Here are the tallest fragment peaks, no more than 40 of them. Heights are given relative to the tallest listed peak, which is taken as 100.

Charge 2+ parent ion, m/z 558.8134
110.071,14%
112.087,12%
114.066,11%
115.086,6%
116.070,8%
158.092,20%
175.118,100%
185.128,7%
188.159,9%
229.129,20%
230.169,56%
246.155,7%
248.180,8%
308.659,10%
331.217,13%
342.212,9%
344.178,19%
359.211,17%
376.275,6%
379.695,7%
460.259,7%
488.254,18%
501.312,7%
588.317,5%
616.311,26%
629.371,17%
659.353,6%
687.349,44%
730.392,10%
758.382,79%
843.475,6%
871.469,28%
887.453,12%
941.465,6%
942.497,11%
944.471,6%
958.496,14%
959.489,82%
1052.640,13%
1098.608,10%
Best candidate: (+229.16)-EEQAALAR
Reliability: very high, 99%
Competing matches: n/a
Mods: a TMT 6/10/11-plex tag on the N-terminus
Calculated monoisotopic mass: 1115.6138 Da
Error: -1.4 ppm
Share of listed intensity explained: 69%
Backbone bonds with an ion: 7 of 7
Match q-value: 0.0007
Observed mass: 1115.612 Da
Interpreted peaks:
mz,ion
175.12,y1
758.38,b5
230.17,cleaved tag
687.35,b4
871.47,b6
616.31,b3
158.09,y1-NH3
229.13,y2-NH3
488.25,b2
629.37,y6
359.21,b1
331.22,a1
112.09,imm R-NH3
942.50,b7
730.39,a5
342.21,y3-NH3
185.13,internal AL
246.16,y2
501.31,y5
460.26,a2
843.48,a6
659.35,a4
588.32,a3

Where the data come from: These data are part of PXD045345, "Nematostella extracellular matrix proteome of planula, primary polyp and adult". The sample analysed here came from Nematostella vectensis. Recorded for this sample: material: decellularized mesoglea (extracellular matrix). The proteins underwent trypsin digestion. Spectra from Q Exactive.